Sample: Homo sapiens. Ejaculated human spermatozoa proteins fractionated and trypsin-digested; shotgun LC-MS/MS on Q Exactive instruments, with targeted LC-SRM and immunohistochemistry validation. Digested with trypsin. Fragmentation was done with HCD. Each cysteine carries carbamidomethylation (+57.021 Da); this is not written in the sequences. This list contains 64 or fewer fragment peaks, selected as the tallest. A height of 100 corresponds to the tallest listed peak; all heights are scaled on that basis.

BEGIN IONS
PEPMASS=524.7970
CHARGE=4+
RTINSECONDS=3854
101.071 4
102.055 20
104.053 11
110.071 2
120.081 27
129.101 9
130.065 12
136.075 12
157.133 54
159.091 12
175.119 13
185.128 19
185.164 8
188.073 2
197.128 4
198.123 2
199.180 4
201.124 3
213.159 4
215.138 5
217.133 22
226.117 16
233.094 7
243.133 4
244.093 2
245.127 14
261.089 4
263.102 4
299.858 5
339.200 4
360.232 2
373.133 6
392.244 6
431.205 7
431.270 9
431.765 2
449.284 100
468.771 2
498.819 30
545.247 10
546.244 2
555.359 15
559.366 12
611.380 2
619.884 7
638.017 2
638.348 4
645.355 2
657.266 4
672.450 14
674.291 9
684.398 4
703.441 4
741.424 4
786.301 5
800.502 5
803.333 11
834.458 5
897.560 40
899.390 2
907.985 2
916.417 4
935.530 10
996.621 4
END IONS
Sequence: ALPFWNEEIVPQIKAGKR
Assignment confidence: 0.99
Modifications: none
Chemical formula: C98H154N26O25
Error: +0.5 ppm
Matched intensity: 83%
Bond coverage: 15 of 17
Source protein: Phosphoglycerate mutase 2 (PGAM2, P15259)
Protein's organism: Homo sapiens
Residues whose order the peaks leave open: A1-L2, G16-K17
Interpreted peaks:
101.07	Q immonium
102.06	E immonium
120.08	F immonium
157.13	a2
159.09	W immonium
175.12	y1
185.13	b2
185.16	internal IV-CO
197.13	internal VP
198.12	internal PQ-CO
213.16	internal IV
215.14	internal EI-CO
217.13	internal PF-CO
226.12	internal PQ
243.13	internal EI
244.09	internal NE
245.13	internal PF
299.86	y8^3
339.20	internal PQI
360.23	y3
373.13	internal NEE
392.24	y7-NH3^2
431.21	internal PFW
431.27	y4
449.28	y8^2
498.82	y9^2
545.25	internal PFWN
555.36	y10^2
559.37	y5
619.88	y11^2
638.02	y16^3
638.35	y16^3 M+1
672.45	y6
674.29	internal PFWNE
684.40	y12^2
741.42	y13^2
800.50	y7
803.33	internal PFWNEE
834.46	y14^2
897.56	y8
907.99	y15^2
996.62	y9